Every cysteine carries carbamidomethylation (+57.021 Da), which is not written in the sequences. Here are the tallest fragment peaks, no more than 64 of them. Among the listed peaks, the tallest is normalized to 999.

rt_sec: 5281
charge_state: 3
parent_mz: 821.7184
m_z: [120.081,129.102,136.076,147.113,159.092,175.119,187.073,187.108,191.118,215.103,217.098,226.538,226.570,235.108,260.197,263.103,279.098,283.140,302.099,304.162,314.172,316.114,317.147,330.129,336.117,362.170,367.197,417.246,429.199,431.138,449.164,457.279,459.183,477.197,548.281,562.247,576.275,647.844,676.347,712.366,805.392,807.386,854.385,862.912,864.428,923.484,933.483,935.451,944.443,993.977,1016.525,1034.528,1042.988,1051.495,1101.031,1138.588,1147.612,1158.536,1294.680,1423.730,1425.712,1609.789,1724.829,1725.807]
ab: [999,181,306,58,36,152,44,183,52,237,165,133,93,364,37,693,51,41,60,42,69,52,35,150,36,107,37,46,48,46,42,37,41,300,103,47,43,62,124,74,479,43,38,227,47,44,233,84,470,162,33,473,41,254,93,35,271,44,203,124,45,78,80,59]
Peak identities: Imm-F = 120.081, b2 = 263.103, y6 = 805.392, y8 = 1034.528, y15²⁺ = 944.443, a2 = 235.108, Imm-Y = 136.076, b4 = 477.197, y9 = 1147.612, y17²⁺ = 1051.495, internal-DV = 215.103, y7 = 933.483, y14²⁺ = 862.912, y10 = 1294.680, internal-DV-CO = 187.108, y16²⁺ = 993.977, y1 = 175.119, internal-DVD = 330.129, y11 = 1423.730, y5 = 676.347, b3 = 362.170, y4 = 548.281, y18²⁺ = 1101.031, y14 = 1724.829, y13 = 1609.789, y11²⁺ = 712.366, internal-VDV = 314.172, y10²⁺ = 647.844, internal-DGE = 302.099, internal-GEE = 316.114, internal-YD = 279.098, internal-DVDV = 429.199, internal-DGEE = 431.138, y3 = 417.246, internal-GE = 187.073, y19²⁺ = 1158.536, y2 = 304.162, y17-NH3²⁺ = 1042.988, b4-H2O = 459.183, internal-YDG = 336.117, y8-H2O = 1016.525
Call: FDVDVYDGEEFLTKEQMLER (confidence 99%)
Modifications: none | Precursor mass error: +0.9 ppm | Intensity explained: 84% | Bonds covered: 18 of 19 | Protein match: Lactate dehydrogenase-like oxidoreductase (Ferpe_0663, H9UB98) | Location: 26-45 | Species: Fervidobacterium pennivorans | Precursor neutral mass: 2462.133 Da

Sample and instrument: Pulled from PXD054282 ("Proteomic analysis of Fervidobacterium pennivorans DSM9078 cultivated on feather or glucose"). The sample was taken from Fervidobacterium pennivorans DSM 9078. The sample was digested using trypsin. The measurements were made on Orbitrap Exploris 480.